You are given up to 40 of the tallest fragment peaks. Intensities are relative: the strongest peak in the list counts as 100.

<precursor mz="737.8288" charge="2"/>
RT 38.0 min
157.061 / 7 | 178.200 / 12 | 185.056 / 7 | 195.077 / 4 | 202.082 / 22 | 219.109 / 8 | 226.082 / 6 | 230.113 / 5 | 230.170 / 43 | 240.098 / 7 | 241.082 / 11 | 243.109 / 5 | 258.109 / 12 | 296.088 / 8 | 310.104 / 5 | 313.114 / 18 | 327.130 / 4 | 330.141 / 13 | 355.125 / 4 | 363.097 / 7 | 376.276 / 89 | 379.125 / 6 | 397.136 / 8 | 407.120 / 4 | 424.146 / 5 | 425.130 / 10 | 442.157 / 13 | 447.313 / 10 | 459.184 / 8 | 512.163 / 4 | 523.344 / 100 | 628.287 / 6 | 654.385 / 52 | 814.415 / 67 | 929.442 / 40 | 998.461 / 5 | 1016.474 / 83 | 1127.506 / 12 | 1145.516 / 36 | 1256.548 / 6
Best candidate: SNQESDC[+57.0215]MFK[+229.1629], 99%
Precursor error: -0.0 ppm
Share of listed intensity explained: 85%
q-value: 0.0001
Source protein: Glycerol-3-phosphate phosphatase (Pgp, Q8CHP8)
Protein positions: 291-300
Species: Mus musculus
Neutral mass: 1473.643 Da
Labelled peaks: y1 376.276; y2 523.344; y3 654.385; y4 814.415; y5 929.442; y6 1016.474; y7 1145.516; b2 202.082; b3 330.141; b4 459.184; y6-H2O 998.461; y7-H2O 1127.506; y8-NH3 1256.548; y8-H2O^2+ 628.287; b2-NH3 185.056; b3-NH3 313.114; b4-NH3 442.157; int(QE-CO) 230.113; int(QE-H2O) 240.098; int(NQ) 243.109; int(QE) 258.109; int(SDC[+57.0215]) 363.097; intact tag 230.170

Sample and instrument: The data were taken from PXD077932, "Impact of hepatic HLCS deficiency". The sample under study is from Mus musculus. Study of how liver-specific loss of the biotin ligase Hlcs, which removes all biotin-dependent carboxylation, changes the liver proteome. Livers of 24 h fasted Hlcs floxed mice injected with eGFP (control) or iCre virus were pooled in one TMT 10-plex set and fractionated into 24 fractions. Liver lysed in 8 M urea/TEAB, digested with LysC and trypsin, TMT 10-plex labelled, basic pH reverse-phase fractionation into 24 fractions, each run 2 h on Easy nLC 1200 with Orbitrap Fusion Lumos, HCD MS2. Experimental condition: run type: fraction series; material: liver; genotype: Hlcs floxed; time: 24 h fasted; tmt mix: eGFP-injected control and iCre-injected Hlcs liver knockout; fraction: 7. enzyme=trypsin. Acquired on Orbitrap Fusion Lumos with HCD.